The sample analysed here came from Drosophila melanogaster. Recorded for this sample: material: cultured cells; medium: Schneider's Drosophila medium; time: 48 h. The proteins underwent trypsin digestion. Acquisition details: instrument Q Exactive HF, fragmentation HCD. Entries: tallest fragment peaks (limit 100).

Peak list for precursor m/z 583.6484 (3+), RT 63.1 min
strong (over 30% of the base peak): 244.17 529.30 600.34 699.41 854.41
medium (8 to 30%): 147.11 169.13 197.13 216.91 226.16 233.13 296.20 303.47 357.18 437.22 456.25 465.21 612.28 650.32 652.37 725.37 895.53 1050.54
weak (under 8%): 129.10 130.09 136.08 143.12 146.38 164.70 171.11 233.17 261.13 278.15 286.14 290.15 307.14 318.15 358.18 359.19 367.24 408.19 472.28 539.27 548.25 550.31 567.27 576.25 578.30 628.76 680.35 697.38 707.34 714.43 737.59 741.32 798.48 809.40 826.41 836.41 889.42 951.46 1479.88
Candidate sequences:
1) FGPYFIEPVVAGLDPK, 0.99
Mods: none; Formula: C86H125N17O22; Mass error: +2.8 ppm; Protein's organism: Drosophila melanogaster; Residues the ladder does not order: F1-Y4
Annotation: 244.17: y2; 699.41: y7; 600.34: y6; 529.30: y5; 854.41: b7; 895.53: y9; 612.28: b5; 725.37: b6; 169.13: int. PV-CO; 197.13: int. PV; 437.22: a4; 1050.54: b9; 226.16: y2-H2O; 650.32: int. PYFIE; 465.21: b4; 357.18: int. AGLD; 147.11: y1; 296.20: int. PVV; 233.13: int. PY-CO; 408.19: int. PYF; 129.10: y1-H2O; 136.08: imm(Y); 798.48: y8; 261.13: int. PY; 836.41: b7-H2O; 130.09: y1-NH3; 826.41: a7; 171.11: int. VA; 359.19: y3; 318.15: int. GPY; 143.12: int. VA-CO; 951.46: b8; 472.28: y4; 286.14: int. GLD; 367.24: int. PVVA